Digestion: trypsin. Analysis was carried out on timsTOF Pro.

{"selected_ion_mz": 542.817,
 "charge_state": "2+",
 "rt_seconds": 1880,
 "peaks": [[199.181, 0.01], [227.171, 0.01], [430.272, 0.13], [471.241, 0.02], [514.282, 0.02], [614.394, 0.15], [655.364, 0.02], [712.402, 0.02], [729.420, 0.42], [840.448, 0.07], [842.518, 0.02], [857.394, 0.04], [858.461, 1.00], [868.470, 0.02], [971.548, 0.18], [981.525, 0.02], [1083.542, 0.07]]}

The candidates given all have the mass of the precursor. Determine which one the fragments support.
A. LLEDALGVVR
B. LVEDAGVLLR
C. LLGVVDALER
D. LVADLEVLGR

Candidate A: LLEDALGVVR. The matched b and y ions number 8 for A, 1 for B, 3 for C and 1 for D.

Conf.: 99%
Interpreted peaks: a2 = 199.181 | b2 = 227.171 | y4 = 430.272 | b4 = 471.241 | y6 = 614.394 | b6 = 655.364 | y7-NH3 = 712.402 | y7 = 729.420 | y8-H2O = 840.448 | y8 = 858.461 | y9 = 971.548